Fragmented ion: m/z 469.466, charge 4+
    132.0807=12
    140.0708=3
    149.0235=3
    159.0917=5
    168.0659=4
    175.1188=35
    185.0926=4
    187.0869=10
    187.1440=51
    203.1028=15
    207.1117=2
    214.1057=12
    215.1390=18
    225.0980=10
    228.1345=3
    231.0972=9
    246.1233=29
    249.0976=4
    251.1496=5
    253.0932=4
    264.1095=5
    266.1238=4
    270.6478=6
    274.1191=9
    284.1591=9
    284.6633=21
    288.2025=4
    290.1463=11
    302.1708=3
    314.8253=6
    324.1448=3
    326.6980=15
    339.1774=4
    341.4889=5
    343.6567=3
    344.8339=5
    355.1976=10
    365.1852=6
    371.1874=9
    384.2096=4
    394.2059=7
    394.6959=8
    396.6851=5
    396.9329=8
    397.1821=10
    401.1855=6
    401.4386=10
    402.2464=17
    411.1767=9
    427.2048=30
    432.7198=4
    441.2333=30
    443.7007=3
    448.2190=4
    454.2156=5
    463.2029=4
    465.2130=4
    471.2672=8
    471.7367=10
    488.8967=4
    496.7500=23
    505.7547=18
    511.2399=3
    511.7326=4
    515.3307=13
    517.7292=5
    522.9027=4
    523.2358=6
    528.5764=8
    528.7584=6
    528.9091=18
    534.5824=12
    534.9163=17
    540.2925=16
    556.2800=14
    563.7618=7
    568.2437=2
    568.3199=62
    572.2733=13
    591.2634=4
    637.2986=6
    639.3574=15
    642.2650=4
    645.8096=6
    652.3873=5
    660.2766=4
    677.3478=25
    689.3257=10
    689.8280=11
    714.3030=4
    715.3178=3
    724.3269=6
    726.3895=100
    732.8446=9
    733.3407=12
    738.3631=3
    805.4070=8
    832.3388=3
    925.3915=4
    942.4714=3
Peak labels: 175.1188 y1; 290.1463 y2; 427.2048 y3; 214.1057 y3²⁺; 540.2925 y4; 270.6478 y4²⁺; 677.3478 y5; 339.1774 y5²⁺; 805.4070 y6; 942.4714 y7; 471.7367 y7²⁺; 314.8253 y7³⁺; 528.7584 y8²⁺; 572.2733 y9²⁺; 645.8096 y10²⁺; 689.3257 y11²⁺; 732.8446 y12²⁺; 488.8967 y12³⁺; 534.5824 y13³⁺; 401.1855 y13⁴⁺; 274.1191 b2; 411.1767 b3; 394.2059 y6-H2O²⁺; 394.6959 y6-NH3²⁺; 563.7618 y9-NH3²⁺; 637.2986 y10-NH3²⁺; 724.3269 y12-NH3²⁺; 714.3030 b6-H2O; 246.1233 a2; 465.2130 p-NH3⁴⁺; 159.0917 immonium W; 401.4386 y13⁴⁺+i; 534.9163 y13³⁺+i; 689.8280 y11²⁺+i; 733.3407 y12²⁺+i
Top candidate: SWHSSFSNHQHLHDR (firm, 99%)
PTMs: none; Chemical formula: C81H111N29O24; Bonds covered: 13 of 14; Protein: Chromodomain-helicase-DNA-binding protein 9 (CHD9, Q3L8U1); Location: 462-476

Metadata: The sample was sourced from Homo sapiens. The protease here was trypsin. Tandem mass spectra were obtained by HCD.